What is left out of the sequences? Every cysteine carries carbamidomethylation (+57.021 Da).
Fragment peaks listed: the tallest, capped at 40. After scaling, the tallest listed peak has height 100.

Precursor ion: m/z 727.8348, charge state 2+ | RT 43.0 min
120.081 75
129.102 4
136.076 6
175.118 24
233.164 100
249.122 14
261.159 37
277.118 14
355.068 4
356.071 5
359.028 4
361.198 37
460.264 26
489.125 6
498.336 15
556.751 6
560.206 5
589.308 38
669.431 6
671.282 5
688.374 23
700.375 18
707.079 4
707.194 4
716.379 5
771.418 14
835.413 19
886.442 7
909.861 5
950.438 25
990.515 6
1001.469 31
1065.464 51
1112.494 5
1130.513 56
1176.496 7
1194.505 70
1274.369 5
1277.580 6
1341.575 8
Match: LFEDDM(+15.99)VEVWR
Confidence in the match: 0.99
Molecular formula: C65H95N15O21S | Mass error: +0.2 ppm | Protein: Sphingomyelin phosphodiesterase (SMPD1, P17405) | Position in protein: 139-149 | Taxon: Homo sapiens
Peak annotations:
175.118: y(1)
361.198: y(2)
460.264: y(3)
589.308: y(4)
688.374: y(5)
835.413: y(6)
950.438: y(7)
1065.464: y(8)
1194.505: y(9)
1341.575: y(10)
261.159: b(2)
886.442: y(7)-CH4SO
1001.469: y(8)-CH4SO
1130.513: y(9)-CH4SO
1176.496: y(9)-H2O
1277.580: y(10)-CH4SO
233.164: a(2)
249.122: internal FE-CO
277.118: internal FE
120.081: F immonium

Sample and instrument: Source organism: Homo sapiens. Spectra were acquired by HCD fragmentation.